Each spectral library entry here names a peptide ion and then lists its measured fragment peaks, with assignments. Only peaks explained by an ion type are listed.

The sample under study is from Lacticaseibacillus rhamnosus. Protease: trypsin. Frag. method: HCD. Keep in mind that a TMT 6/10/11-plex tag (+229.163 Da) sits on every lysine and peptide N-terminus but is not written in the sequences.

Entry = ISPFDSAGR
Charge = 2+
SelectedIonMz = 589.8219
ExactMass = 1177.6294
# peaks
m=112.087 i=8 immonium R-NH3
m=158.092 i=14 y1-NH3
m=175.119 i=33 y1
m=215.114 i=22 y2-NH3
m=230.170 i=97 cleaved tag
m=315.259 i=27 a1
m=343.254 i=46 b1
m=373.184 i=5 y4-NH3
m=390.209 i=100 y4
m=430.286 i=33 b2
m=674.409 i=10 b4
m=749.353 i=23 y7
m=789.433 i=61 b5
m=836.388 i=55 y8
m=876.469 i=14 b6
m=919.512 i=6 a7
m=947.502 i=9 b7
Confidence: 99%

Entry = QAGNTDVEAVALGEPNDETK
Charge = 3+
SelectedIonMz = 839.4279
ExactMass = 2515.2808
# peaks
m=229.118 i=17 internal-VE
m=230.170 i=10 cleaved tag
m=300.155 i=9 internal-VEA
m=344.146 i=7 internal-DVE
m=376.276 i=16 y1
m=458.240 i=54 y6-NH3 2+
m=466.749 i=27 y6 2+
m=477.325 i=15 y2
m=522.762 i=74 y7-NH3 2+
m=600.331 i=15 b4
m=606.366 i=16 y3
m=643.333 i=9 y10-NH3 2+
m=701.378 i=11 b5
m=721.392 i=18 y4
m=816.405 i=50 b6
m=835.443 i=10 y5
m=915.474 i=24 b7
m=932.489 i=100 y6
m=1043.527 i=7 y7-H2O
m=1044.516 i=23 b8
m=1061.533 i=10 y7
m=1101.533 i=7 y8-NH3
m=1115.554 i=42 b9
m=1118.553 i=55 y8
m=1214.619 i=7 b10
m=1231.632 i=9 y9
m=1232.638 i=12 y9 M+1
m=1285.657 i=17 b11
m=1302.676 i=10 y10
Confidence: 90%